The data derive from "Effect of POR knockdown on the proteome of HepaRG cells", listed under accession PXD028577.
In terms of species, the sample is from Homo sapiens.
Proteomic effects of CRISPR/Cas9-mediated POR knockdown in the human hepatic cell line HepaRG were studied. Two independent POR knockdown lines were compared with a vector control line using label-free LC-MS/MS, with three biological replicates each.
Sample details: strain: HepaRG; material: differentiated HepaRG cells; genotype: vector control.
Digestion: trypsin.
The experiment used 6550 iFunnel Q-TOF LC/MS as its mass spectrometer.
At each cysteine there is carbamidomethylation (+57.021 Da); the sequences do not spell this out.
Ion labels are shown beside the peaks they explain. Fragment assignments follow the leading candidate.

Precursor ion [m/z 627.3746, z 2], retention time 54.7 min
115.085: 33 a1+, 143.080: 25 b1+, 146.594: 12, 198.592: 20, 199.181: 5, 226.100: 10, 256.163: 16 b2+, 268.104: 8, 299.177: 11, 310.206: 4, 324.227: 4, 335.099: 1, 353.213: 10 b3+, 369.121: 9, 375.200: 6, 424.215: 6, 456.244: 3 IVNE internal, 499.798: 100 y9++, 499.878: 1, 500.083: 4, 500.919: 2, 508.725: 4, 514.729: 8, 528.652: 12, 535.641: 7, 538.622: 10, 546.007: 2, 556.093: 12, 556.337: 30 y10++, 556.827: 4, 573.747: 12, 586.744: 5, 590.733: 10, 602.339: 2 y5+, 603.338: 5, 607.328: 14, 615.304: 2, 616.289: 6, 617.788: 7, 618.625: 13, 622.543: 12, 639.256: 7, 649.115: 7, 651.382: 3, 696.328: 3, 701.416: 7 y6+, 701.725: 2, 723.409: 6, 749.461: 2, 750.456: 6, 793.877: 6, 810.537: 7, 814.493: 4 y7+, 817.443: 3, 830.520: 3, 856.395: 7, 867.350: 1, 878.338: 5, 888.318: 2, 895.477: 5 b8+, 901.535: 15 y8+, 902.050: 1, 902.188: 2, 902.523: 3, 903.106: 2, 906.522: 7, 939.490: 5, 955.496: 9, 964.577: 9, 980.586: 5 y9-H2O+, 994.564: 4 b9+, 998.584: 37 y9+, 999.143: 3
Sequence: (carb)-VLPSIVNEVLK
Estimated confidence: 80%
Not ruled out: something unlisted (prob. 20%)